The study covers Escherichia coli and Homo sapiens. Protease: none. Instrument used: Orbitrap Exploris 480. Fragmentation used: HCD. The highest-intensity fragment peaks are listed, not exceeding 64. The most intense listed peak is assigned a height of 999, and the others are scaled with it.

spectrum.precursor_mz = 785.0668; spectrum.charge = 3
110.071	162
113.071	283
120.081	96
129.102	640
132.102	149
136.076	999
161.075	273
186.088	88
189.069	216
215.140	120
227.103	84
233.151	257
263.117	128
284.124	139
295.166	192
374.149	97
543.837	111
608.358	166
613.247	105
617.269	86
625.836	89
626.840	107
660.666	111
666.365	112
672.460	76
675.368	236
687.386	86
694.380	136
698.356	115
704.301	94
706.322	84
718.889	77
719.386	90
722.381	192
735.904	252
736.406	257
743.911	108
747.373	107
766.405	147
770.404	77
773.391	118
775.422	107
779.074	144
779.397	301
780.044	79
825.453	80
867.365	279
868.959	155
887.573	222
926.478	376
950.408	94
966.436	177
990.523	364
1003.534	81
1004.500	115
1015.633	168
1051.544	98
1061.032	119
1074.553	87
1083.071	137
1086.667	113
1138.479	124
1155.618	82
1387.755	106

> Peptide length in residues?
A total of 22 residues.

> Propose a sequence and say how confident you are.
GMGQKDSYVGDEAQSKRGILTL
ID confidence: 0.99

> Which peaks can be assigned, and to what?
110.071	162 ?
113.071	283 ?
120.081	96 ?
129.102	640 ?
132.102	149 y1
136.076	999 Y immonium
161.075	273 a2
186.088	88 internal GQ
189.069	216 b2
215.140	120 y2-18
227.103	84 ?
233.151	257 y2
263.117	128 ?
284.124	139 ?
295.166	192 ?
374.149	97 b4
543.837	111 y10(2+)
608.358	166 y11(2+)
613.247	105 ?
617.269	86 b6
625.836	89 ?
626.840	107 ?
660.666	111 ?
666.365	112 ?
672.460	76 ?
675.368	236 ?
687.386	86 ?
694.380	136 y13(2+)
698.356	115 ?
704.301	94 b7
706.322	84 ?
718.889	77 ?
719.386	90 ?
722.381	192 y20(3+)
735.904	252 ?
736.406	257 ?
743.911	108 y14(2+)
747.373	107 ?
766.405	147 ?
770.404	77 ?
773.391	118 ?
775.422	107 ?
779.074	144 precursor-18(3+)
779.397	301 precursor-17(3+)
780.044	79 ?
825.453	80 y15(2+)
867.365	279 b8
868.959	155 y16(2+)
887.573	222 y8
926.478	376 y17(2+)
950.408	94 ?
966.436	177 b9
990.523	364 y18(2+)
1003.534	81 ?
1004.500	115 b19(2+)
1015.633	168 y9
1051.544	98 ?
1061.032	119 b20(2+)
1074.553	87 y20-17(2+)
1083.071	137 y20(2+)
1086.667	113 y10
1138.479	124 b11
1155.618	82 ?
1387.755	106 y13